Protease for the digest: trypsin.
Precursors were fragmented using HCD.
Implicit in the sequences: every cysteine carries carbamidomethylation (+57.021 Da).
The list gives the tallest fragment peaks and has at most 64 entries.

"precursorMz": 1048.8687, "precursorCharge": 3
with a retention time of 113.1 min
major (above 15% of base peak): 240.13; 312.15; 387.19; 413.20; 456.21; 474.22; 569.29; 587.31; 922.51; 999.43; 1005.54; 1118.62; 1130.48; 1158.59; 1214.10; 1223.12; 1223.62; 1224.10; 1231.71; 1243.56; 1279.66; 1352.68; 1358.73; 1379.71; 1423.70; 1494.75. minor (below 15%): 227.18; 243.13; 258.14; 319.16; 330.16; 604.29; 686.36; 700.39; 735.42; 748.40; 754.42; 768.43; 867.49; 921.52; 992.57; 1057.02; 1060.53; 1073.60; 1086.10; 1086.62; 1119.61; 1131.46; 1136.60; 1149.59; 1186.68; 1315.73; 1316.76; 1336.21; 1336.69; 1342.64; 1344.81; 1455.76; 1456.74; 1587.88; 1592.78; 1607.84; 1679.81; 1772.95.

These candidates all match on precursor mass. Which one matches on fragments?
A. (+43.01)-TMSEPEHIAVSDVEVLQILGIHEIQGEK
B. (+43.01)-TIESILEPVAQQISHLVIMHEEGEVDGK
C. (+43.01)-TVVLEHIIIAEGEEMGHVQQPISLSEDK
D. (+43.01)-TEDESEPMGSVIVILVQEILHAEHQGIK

B - (+43.01)-TIESILEPVAQQISHLVIMHEEGEVDGK. Matching b and y ions: 0 for A, 21 for B, 0 for C and 0 for D.

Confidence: confident
Annotation: 1158.59 is y21++; 456.21 is b4-H2O+; 569.29 is b5-H2O+; 1223.62 is y22++ isotope; 240.13 is b2-H2O+; 1279.66 is y23++; 387.19 is b3+; 1223.12 is y22++; 474.22 is b4+; 312.15 is int. IES-H2O; 587.31 is b5+; 1243.56 is y11+; 1214.10 is y22-H2O++; 1352.68 is b12+; 999.43 is y9+; 1130.48 is y10+; 1379.71 is y25++; 243.13 is int. IE; 1679.81 is y15+; 1060.53 is y19++; 1342.64 is y12+; 258.14 is b2+; 700.39 is b6+; 1592.78 is y14+; 604.29 is y6+; 330.16 is int. IES; 1336.21 is y24++; 1073.60 is b19++; 227.18 is int. IL; 1149.59 is y21-H2O++; 319.16 is y3+